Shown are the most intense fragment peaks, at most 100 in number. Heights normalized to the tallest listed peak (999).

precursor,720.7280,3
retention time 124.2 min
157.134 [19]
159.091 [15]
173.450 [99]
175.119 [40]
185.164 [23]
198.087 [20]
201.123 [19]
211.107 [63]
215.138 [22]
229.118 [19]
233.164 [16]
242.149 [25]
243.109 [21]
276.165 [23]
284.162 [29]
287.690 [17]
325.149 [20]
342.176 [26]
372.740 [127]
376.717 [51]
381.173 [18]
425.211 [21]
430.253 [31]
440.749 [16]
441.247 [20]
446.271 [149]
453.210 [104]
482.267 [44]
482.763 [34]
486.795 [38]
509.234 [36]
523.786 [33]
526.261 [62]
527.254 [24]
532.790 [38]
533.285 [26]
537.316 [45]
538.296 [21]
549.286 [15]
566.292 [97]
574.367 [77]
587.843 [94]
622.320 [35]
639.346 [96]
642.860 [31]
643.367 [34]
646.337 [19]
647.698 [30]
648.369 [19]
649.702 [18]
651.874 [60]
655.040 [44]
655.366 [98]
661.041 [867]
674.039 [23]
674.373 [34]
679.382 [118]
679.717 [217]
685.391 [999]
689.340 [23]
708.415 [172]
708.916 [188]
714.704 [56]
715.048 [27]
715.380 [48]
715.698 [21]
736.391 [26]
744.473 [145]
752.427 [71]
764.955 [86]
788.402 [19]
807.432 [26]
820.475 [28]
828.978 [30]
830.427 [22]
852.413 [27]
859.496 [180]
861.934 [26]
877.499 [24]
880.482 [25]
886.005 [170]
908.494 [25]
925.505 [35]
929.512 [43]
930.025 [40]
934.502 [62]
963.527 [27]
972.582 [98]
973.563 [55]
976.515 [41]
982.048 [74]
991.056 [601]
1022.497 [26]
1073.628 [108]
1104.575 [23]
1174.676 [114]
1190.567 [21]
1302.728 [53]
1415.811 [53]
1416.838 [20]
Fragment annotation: y1 175.119, y2 276.165, y4 446.271, y5 574.367, y5++ 287.690, y7 744.473, y7++ 372.740, y8 859.496, y8++ 430.253, y9 972.582, y9++ 486.795, y10 1073.628, y10++ 537.316, y11 1174.676, y11++ 587.843, y12 1302.728, y12++ 651.874, y13 1415.811, y13++ 708.415, y14++ 764.955, y15++ 828.978, y16++ 886.005, y17++ 929.512, y12-H2O++ 642.860, y12-NH3++ 643.367, y15-NH3++ 820.475, y16-NH3++ 877.499, b17-NH3++ 934.502, prec-NH3+++ 715.048, y13++ M+1 708.916, prec-NH3+++ M+1 715.380
Proposed peptide: [Acetyl]-M[Oxidation]ISNQILQTTLDGLKGITR
Conf.: 0.99
Mods: acetylation on the N-terminus and oxidation on M1; Calculated mass: 2159.1620 Da; Mass error: +0.1 ppm; Share of listed intensity explained: 32%; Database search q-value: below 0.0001; Source protein: PucR family transcriptional regulator (CLOSTASPAR_02610, C0D029); Protein positions: 1-19; Species: [Clostridium] asparagiforme; Measured neutral mass: 2159.162 Da

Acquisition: Experimental condition: material: cell lysate; treatment: vehicle (DMSO); time: 4 h. Enzyme: trypsin. Instrument | Orbitrap Fusion.